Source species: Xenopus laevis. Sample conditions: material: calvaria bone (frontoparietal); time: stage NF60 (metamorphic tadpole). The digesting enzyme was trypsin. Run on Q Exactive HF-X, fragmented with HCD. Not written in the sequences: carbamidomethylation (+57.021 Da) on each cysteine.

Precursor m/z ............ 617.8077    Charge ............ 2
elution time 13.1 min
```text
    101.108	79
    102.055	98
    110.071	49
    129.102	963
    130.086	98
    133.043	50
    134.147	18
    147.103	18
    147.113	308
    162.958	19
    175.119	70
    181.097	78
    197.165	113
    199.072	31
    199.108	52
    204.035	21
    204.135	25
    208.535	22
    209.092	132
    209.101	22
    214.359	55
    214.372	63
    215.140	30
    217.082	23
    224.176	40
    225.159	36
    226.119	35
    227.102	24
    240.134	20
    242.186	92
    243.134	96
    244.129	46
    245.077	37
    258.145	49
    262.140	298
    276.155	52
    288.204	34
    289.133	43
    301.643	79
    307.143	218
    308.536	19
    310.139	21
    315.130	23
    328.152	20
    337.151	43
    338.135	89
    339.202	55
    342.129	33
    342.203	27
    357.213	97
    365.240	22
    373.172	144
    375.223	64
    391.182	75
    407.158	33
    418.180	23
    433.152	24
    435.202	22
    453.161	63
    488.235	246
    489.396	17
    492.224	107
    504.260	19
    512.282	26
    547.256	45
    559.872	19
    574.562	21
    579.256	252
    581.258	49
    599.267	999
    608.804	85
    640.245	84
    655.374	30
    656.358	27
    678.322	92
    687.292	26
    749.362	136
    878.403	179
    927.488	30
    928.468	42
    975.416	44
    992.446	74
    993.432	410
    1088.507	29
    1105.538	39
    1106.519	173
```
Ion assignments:
m/z 147.113: y1+ +K
m/z 307.143: y2+ +C
m/z 435.202: y3+ +Q
m/z 492.224: y4+ +G
m/z 579.256: y5+ +S
m/z 678.322: y6+ +V
m/z 749.362: y7+ +A
m/z 878.403: y8+ +E
m/z 993.432: y9+ +N[+0.9840]
m/z 1106.519: y10+ +L
m/z 242.186: b2+ +KL
m/z 357.213: b3+ +N[+0.9840]
m/z 656.358: b6+ +EAV
m/z 928.468: b9+ +SGQ
m/z 1088.507: b10+ +C
m/z 129.102: y1-H2O+
m/z 130.086: y1-NH3+
m/z 289.133: y2-H2O+
m/z 418.180: y3-NH3+
m/z 975.416: y9-H2O+
m/z 224.176: b2-H2O+
m/z 225.159: b2-NH3+
m/z 339.202: b3-H2O+
m/z 101.108: a1+
m/z 608.804: p-H2O++
m/z 226.119: VSG-H2O internal
m/z 240.134: AVS-H2O internal
m/z 244.129: VSG internal
m/z 258.145: AVS internal
m/z 433.152: SGQC internal
m/z 102.055: E immonium
m/z 133.043: C(cam) immonium
Proposed peptide: KLN[+0.9840]EAVSGQCK
Estimated confidence: confident
PTMs: deamidation on N3
Calculated mass: 1233.6023 Da
Error: -1.2 ppm
Share of listed intensity explained: 51%
Backbone bonds with an ion: 10 of 10
Protein match: Fetuin-B (fetub.L, A0A1L8GA27)
Taxon: Xenopus laevis
Neutral mass: 1233.601 Da
Stretches of unproven order: none